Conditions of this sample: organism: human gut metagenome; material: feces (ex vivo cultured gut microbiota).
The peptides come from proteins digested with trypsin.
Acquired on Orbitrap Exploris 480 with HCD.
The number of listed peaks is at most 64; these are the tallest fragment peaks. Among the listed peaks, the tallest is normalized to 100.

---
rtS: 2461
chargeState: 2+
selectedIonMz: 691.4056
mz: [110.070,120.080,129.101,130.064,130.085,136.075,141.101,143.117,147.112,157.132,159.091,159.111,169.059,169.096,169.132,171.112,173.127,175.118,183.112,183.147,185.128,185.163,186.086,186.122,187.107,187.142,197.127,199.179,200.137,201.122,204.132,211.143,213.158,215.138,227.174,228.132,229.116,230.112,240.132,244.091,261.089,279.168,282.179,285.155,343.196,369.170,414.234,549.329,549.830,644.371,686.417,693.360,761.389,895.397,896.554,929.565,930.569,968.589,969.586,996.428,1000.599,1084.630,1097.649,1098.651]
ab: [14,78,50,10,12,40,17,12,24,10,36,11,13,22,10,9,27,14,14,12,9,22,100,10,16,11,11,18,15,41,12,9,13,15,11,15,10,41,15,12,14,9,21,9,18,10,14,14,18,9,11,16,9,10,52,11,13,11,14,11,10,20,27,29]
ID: ANVPAAELGSIVIK 0.80
Neutral mass: 1380.797 Da
Peak identities: 147.112 is y_1, 929.565 is y_9, 1000.599 is y_10, 1097.649 is y_11, 549.329 is y_11++, 186.086 is b_2, 285.155 is b_3, 129.101 is y_1-H2O, 130.085 is y_1-NH3, 169.059 is b_2-NH3, 549.830 is y_11++ isotope, 930.569 is y_9 isotope, 1098.651 is y_11 isotope